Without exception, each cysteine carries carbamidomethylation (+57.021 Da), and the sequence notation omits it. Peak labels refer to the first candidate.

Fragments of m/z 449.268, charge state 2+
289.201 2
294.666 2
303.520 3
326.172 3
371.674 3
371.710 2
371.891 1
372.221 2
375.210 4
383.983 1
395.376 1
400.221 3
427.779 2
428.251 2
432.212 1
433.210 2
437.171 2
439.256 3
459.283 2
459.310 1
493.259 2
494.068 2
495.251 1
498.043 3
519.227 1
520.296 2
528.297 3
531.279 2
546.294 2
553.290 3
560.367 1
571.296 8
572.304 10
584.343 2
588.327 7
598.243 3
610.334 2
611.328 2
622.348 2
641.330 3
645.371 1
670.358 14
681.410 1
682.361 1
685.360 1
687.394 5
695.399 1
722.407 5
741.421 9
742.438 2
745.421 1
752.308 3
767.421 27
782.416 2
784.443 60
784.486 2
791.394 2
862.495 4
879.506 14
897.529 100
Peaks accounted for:
459.283: y3 +QRR
588.327: y4 +E
294.666: y4(2+)
687.394: y5 +V
784.443: y6 +P
439.256: b4
571.296: y4-NH3
670.358: y5-NH3
767.421: y6-NH3
897.529: prec
326.172: int PVE
610.334: int PVEQR
Candidate: LPVEQRR
Estimated probability: 95%
Modified residues: none
Formula: C38H68N14O11
Theoretical neutral mass: 896.5192 Da
Bonds covered: 4 of 6
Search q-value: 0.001
Species: Brucella abortus
Precursor neutral mass: 896.521 Da

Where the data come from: The sample derives from Brucella abortus. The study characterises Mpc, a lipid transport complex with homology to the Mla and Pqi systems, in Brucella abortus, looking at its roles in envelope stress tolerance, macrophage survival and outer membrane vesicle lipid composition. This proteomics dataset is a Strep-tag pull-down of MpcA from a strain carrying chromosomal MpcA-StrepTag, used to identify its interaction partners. Sample details: material: cell lysate; extract: Strep-tag affinity pull-down of MpcA (MagStrep XT beads). Protease for the digest: trypsin. The spectra were recorded on timsTOF Pro.